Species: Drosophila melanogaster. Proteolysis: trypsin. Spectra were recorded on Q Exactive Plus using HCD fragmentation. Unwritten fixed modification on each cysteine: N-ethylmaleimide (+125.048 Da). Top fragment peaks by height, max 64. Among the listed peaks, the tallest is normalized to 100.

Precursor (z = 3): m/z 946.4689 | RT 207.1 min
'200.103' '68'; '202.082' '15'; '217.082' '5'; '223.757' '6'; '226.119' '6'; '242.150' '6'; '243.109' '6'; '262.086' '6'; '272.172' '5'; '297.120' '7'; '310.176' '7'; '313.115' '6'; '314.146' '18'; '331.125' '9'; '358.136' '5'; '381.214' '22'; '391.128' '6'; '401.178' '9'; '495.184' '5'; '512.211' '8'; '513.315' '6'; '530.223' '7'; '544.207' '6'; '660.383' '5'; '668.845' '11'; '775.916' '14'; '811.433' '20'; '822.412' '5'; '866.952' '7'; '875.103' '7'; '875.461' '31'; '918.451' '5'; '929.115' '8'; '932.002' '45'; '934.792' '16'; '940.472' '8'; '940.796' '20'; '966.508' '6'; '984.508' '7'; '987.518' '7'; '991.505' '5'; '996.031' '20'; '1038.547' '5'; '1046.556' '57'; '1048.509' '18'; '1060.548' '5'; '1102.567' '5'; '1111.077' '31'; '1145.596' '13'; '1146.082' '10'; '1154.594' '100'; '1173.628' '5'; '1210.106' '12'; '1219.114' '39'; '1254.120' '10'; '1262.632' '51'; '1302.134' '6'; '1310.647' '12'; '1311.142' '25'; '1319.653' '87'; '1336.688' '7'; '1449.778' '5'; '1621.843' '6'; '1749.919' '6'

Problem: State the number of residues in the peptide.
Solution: 25 residues long.

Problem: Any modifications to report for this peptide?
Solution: Modifications to report: none.

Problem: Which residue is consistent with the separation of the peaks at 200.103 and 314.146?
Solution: Observed 114.043, residue mass 114.043, matched to asparagine (N).

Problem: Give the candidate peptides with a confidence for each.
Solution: AQNSESETQLQATISNLREQLDAYK (almost certain)

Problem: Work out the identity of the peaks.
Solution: y2 = 310.176 | y3 = 381.214 | y11 = 1336.688 | y11++ = 668.845 | y12 = 1449.778 | y13++ = 775.916 | y14 = 1621.843 | y14++ = 811.433 | y15 = 1749.919 | y15++ = 875.461 | y16++ = 932.002 | y17++ = 996.031 | y18++ = 1046.556 | y19++ = 1111.077 | y20++ = 1154.594 | y21++ = 1219.114 | y22++ = 1262.632 | y23++ = 1319.653 | b2 = 200.103 | b3 = 314.146 | b4 = 401.178 | b5 = 530.223 | y15-NH3++ = 866.952 | y17-NH3++ = 987.518 | y19-NH3++ = 1102.567 | y20-H2O++ = 1145.596 | y20-NH3++ = 1146.082 | y21-H2O++ = 1210.106 | y22-NH3++ = 1254.120 | y23-H2O++ = 1310.647 | y23-NH3++ = 1311.142 | b3-NH3 = 297.120 | b5-H2O = 512.211 | precursor-H2O+++ = 940.472 | precursor-NH3+++ = 940.796 | internal NS = 202.082 | internal SE = 217.082 | internal QL = 242.150 | internal QN = 243.109 | internal NSE-H2O = 313.115 | internal NSE = 331.125

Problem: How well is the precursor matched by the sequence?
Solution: Error +0.3 ppm vs. calculated m/z 946.4686.